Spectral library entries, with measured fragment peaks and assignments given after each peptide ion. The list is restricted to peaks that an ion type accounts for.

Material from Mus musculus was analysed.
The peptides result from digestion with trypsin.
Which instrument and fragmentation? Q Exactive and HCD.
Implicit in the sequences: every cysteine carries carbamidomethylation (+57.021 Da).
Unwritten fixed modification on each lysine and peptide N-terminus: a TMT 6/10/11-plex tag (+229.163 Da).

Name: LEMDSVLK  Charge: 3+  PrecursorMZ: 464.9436
> (102.055, 6) = Imm-E
> (104.053, 15) = Imm-M
> (230.170, 64) = tag ion
> (315.259, 8) = a1
> (343.253, 19) = b1
> (376.275, 100) = y1
> (444.302, 5) = a2
> (472.296, 40) = b2
> (489.359, 87) = y2
> (588.427, 3) = y3
> (603.337, 15) = b3
> (718.362, 58) = b4
> (777.399, 10) = a5
> (787.384, 27) = b5-H2O
> (805.395, 31) = b5
Confidence in the match: high, 99%

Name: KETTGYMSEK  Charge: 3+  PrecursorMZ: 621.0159
> (102.055, 6) = Imm-E
> (136.075, 18) = Imm-Y
> (230.170, 100) = tag ion
> (358.737, 11) = b2²⁺
> (376.275, 90) = y1
> (409.261, 6) = b3²⁺
> (487.307, 7) = y2-H2O
> (488.296, 27) = b5²⁺
> (505.317, 54) = y2
> (569.828, 18) = b6²⁺
> (592.349, 24) = y3
> (635.348, 7) = b7²⁺
> (723.388, 14) = y4
> (943.475, 7) = y6
Confidence in the match: high, 99%

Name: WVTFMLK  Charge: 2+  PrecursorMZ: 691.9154
> (104.053, 1) = Imm-M
> (120.081, 6) = Imm-F
> (159.091, 2) = Imm-W
> (201.123, 1) = int VT
> (221.128, 2) = int TF-CO
> (230.170, 100) = tag ion
> (249.123, 3) = int TF
> (330.180, 3) = int VTF-H2O
> (348.191, 2) = int VTF
> (376.275, 30) = y1
> (380.163, 2) = int TFM
> (388.254, 18) = a1
> (416.248, 43) = b1
> (487.322, 6) = a2
> (489.359, 17) = y2
> (515.317, 20) = b2
> (588.368, 2) = a3
> (598.354, 4) = b3-H2O
> (616.364, 16) = b3
> (620.398, 14) = y3
> (682.910, 1) = parent-H2O²⁺
> (735.436, 6) = a4
> (745.421, 5) = b4-H2O
> (763.432, 15) = b4
> (767.467, 12) = y4
> (866.477, 2) = a5
> (868.514, 19) = y5
> (894.472, 13) = b5
> (967.582, 14) = y6
> (1007.555, 5) = b6
Confidence in the match: high, 99%

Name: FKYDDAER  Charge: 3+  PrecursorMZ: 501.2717
> (102.055, 23) = Imm-E
> (112.087, 14) = Imm-R-NH3
> (120.081, 19) = Imm-F
> (136.075, 9) = Imm-Y
> (158.092, 21) = y1-NH3
> (175.119, 100) = y1
> (201.087, 5) = int AE
> (230.170, 94) = tag ion
> (349.243, 6) = a1
> (367.751, 6) = b2²⁺
> (375.198, 67) = y3
> (377.238, 9) = b1
> (449.282, 6) = b3²⁺
> (490.225, 30) = y4
> (506.796, 29) = b4²⁺
> (563.289, 7) = y7²⁺
> (564.309, 87) = b5²⁺
> (599.828, 11) = b6²⁺
> (605.251, 5) = y5
> (664.348, 11) = b7²⁺
> (768.315, 6) = y6
Confidence in the match: high, 99%